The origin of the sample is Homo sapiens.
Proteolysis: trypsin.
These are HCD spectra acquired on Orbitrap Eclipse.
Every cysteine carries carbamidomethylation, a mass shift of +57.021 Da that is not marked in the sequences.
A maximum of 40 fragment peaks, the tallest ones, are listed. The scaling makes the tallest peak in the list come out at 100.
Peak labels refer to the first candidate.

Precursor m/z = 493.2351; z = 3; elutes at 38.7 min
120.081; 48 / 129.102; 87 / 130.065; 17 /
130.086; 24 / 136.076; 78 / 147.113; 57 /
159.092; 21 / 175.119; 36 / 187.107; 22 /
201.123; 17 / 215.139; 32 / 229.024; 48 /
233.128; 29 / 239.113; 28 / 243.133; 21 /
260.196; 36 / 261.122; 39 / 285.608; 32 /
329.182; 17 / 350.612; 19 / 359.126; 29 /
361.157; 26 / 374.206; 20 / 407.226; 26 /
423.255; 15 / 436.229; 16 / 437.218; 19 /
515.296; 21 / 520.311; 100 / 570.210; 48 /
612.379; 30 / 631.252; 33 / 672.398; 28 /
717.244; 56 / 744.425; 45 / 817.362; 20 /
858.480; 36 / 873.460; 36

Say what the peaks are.
ion	m/z
y1	147.113
y2	260.196
y3	423.255
y4	520.311
b2	239.113
b5	570.210
b5 2+	285.608
b6	717.244
b6 2+	359.126
y1-H2O	129.102
y1-NH3	130.086
y6-NH3	744.425
b6-NH3 2+	350.612
internal PY-CO	233.128
internal PY	261.122
internal PYL	374.206
imm Y	136.076

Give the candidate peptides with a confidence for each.
1. THCGNM[+15.9949]LQPYLK [near certain]

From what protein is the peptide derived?
Phytanoyl-CoA hydroxylase-interacting protein (PHYHIP, Q92561), residues 154 to 165.

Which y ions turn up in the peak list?
y1, y2, y3 and y4.